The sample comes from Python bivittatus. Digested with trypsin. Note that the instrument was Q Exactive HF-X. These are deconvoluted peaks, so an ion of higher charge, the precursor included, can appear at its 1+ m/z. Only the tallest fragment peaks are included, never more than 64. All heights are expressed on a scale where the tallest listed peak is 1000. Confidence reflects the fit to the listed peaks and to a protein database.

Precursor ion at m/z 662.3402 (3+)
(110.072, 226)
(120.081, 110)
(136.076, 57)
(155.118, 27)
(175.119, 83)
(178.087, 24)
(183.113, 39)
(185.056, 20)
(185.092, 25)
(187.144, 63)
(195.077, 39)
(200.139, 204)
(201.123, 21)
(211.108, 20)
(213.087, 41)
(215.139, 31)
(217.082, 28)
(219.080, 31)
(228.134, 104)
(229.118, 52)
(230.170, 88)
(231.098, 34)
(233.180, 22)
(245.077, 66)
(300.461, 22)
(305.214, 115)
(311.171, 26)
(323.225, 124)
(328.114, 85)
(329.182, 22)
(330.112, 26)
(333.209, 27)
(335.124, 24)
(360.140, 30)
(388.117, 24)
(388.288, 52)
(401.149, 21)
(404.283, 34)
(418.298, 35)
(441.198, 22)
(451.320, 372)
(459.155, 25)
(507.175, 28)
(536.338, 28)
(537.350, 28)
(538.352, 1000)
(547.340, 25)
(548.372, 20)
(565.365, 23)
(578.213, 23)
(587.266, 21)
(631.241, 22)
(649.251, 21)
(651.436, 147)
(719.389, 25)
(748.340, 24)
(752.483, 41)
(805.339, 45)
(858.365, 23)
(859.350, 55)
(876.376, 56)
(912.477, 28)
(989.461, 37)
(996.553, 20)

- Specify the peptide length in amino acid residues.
  A total of 15 residues.

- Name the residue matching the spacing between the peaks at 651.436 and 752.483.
  They sit 101.047 apart, and that matches threonine (T) (residue mass 101.048).

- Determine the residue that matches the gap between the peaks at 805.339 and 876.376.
  The peaks are 71.037 apart, matching alanine (A) with residue mass 71.037.

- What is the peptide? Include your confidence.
  NLTEEM[+15.9949]AALDETISK[+304.2071] (99%)

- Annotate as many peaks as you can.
  183.113: int IS-H2O; 187.144: int LT-CO; 200.139: a2; 201.123: int IS; 211.108: b2-NH3; 213.087: int TE-H2O; 215.139: int LT; 217.082: int DE-CO; 219.080: int M[+15.9949]A; 228.134: b2; 229.118: int LD; 231.098: int TE; 245.077: int DE; 305.214: whole tag; 311.171: b3-H2O; 329.182: b3; 360.140: int TEE; 441.198: b4-NH3; 451.320: y1; 507.175: int TEEM[+15.9949]; 538.352: y2; 587.266: b5; 651.436: y3; 752.483: y4; 805.339: b7; 858.365: b8-H2O; 859.350: b8-NH3; 876.376: b8; 989.461: b9; 996.553: y6

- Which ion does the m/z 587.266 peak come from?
  m/z 587.266 is labelled b5, which refers to the first 5 residues (NLTEE), charge 1+.

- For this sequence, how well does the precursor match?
  Taking 662.3405 as the calculated m/z, the error equals -0.4 ppm.

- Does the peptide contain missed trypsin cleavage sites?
  Zero missed sites.

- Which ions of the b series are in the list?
  b2, b3, b5, b7, b8 and b9.